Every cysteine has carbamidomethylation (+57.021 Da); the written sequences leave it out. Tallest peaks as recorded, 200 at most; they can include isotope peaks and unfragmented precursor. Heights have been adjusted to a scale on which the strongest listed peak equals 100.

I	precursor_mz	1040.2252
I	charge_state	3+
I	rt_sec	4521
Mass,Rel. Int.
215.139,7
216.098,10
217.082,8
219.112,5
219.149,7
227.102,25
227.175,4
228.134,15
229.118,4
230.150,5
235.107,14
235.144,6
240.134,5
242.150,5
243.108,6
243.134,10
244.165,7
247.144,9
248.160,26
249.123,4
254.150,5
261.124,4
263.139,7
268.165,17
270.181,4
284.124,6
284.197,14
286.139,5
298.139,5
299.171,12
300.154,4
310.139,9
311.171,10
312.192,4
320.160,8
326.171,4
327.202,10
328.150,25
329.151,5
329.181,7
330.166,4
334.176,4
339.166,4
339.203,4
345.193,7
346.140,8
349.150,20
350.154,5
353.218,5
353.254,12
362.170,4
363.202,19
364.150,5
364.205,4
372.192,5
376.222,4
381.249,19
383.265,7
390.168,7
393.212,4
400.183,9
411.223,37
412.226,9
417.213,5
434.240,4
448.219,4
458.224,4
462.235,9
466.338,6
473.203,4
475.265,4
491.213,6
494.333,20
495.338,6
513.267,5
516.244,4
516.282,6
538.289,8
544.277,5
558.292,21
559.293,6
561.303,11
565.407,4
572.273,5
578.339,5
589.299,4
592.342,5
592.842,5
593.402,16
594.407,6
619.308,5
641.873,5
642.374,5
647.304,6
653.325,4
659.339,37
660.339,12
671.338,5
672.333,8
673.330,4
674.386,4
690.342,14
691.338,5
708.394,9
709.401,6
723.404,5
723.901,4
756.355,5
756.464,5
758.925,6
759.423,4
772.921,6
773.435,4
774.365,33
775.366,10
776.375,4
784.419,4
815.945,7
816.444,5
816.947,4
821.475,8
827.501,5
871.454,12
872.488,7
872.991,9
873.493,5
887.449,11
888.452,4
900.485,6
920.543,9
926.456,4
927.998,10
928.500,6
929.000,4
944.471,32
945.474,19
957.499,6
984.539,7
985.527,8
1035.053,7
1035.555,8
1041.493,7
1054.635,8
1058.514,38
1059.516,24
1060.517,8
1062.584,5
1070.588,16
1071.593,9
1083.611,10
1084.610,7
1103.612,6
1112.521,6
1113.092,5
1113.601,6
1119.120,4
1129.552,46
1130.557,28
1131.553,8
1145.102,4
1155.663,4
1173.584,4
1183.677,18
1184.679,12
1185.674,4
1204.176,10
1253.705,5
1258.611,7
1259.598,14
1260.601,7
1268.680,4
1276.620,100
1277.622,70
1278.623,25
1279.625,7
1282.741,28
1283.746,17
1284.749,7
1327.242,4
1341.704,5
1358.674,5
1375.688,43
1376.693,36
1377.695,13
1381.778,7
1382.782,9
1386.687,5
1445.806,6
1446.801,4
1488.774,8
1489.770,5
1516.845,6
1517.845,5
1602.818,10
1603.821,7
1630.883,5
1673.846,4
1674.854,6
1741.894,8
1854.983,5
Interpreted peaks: y(2) +TK = 248.160; y(3) +Y = 411.223; y(4) +F = 558.292; y(5) +T = 659.339; y(6) +D = 774.365; y(7) +I = 887.449; y(8) +G = 944.471; y(9) +N = 1058.514; y(10) +A = 1129.552; y(11) +F = 1276.620; y(12) +V = 1375.688; y(13) +L = 1488.774; y(14) +N = 1602.818; y(15) +A = 1673.846; b(3) +AKY = 363.202; b(5) +PE = 589.299; b(6) +T = 690.342; b(8) +PI = 900.485; b(9) +G = 957.499; b(10) +L = 1070.588; b(11) +L = 1183.677; b(11) 2+ = 592.342; b(12) +V = 1282.741; b(12) 2+ = 641.873; b(13) +Y = 1445.806; b(13) 2+ = 723.404; b(14) +A = 1516.845; b(14) 2+ = 758.925; b(15) +N = 1630.883; b(15) 2+ = 815.945; b(16) 2+ +L = 872.488; y(2)-H2O = 230.150; y(3)-H2O = 393.212; y(6)-H2O = 756.355; y(8)-H2O = 926.456; y(10)-NH3 = 1112.521; y(11)-H2O = 1258.611; y(11)-NH3 = 1259.598; y(12)-NH3 = 1358.674; b(3)-H2O = 345.193; b(5)-NH3 = 572.273; b(6)-H2O = 672.333; a(5) = 561.303; internal-DT = 217.082; internal-FA = 219.112; internal-VF-CO = 219.149; internal-PE = 227.102; internal-LL = 227.175; internal-NL = 228.134; internal-ID = 229.118; internal-YA = 235.107; internal-VY-CO = 235.144; internal-ANG = 243.108; internal-VF = 247.144; internal-TF = 249.123; internal-YP = 261.124; internal-VY = 263.139; internal-PIG = 268.165; internal-IGL = 284.197; internal-GID = 286.139; internal-ANL = 299.171; internal-PET-H2O = 310.139; internal-TPI = 312.192; internal-NLV = 327.202; internal-PET = 328.150; internal-IDT = 330.166; internal-VYA = 334.176; internal-DTF-H2O = 346.140; internal-YAN = 349.150; internal-DTF = 364.150; internal-LVY = 376.222; internal-PIGL = 381.249; internal-GLLV = 383.265; internal-YPE = 390.168; internal-NGID = 400.183; internal-VYAN = 448.219; internal-YANL = 462.235; internal-YPET = 491.213; internal-PIGLL = 494.333; internal-PETPI = 538.289; internal-PIGLLV = 593.402; internal-PET isotope = 329.151; internal-YAN isotope = 350.154; b(3) isotope = 364.205; y(3) isotope = 412.226; internal-PIGLL isotope = 495.338; y(4) isotope = 559.293; b(11) 2+ isotope = 592.842; internal-PIGLLV isotope = 594.407; b(12) 2+ isotope = 642.374; y(5) isotope = 660.339; b(13) 2+ isotope = 723.901; b(14) 2+ isotope = 759.423; y(6) isotope = 775.366; y(6) 2nd isotope = 776.375; b(15) 2+ isotope = 816.444; b(15) 2+ 2nd isotope = 816.947; b(16) 2+ isotope = 872.991; b(16) 2+ 2nd isotope = 873.493; y(7) isotope = 888.452; y(8) isotope = 945.474; y(9) isotope = 1059.516; y(9) 2nd isotope = 1060.517; b(10) isotope = 1071.593; y(10) isotope = 1130.557; y(10) 2nd isotope = 1131.553; b(11) isotope = 1184.679; b(11) 2nd isotope = 1185.674; y(11)-NH3 isotope = 1260.601; y(11) isotope = 1277.622; y(11) 2nd isotope = 1278.623; y(11) 3rd isotope = 1279.625; b(12) isotope = 1283.746; b(12) 2nd isotope = 1284.749; y(12) isotope = 1376.693; y(12) 2nd isotope = 1377.695; b(13) isotope = 1446.801; y(13) isotope = 1489.770; b(14) isotope = 1517.845; y(14) isotope = 1603.821; y(15) isotope = 1674.854
ID: AKYPETPIGLLVYANLVFANGIDTFYTK
Estimated probability: 99%
Lower-ranked matches: -
Error: +3.6 ppm | Backbone bonds with an ion: 22 of 27 | Protein: Tryptophan synthase alpha chain (trpA, B6EJA2) | Residues: 90-117 | Observed mass: 3117.654 Da | Order not shown by the fragments: A1-Y3, P4-E5, P7-I8, T27-K28

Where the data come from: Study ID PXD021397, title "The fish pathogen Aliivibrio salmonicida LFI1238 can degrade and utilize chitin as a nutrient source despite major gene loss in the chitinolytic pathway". organism=Aliivibrio salmonicida LFI1238. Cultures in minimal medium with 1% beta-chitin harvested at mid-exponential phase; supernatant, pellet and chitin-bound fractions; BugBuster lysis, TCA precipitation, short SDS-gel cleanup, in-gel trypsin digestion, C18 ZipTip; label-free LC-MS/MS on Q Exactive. Sample details: strain: LFI1238; medium: minimal medium with 1% beta-chitin as sole carbon source; time: mid-exponential phase. Enzyme used for proteolysis: trypsin. Mass spectrometer: Q Exactive. Fragmentation method: HCD.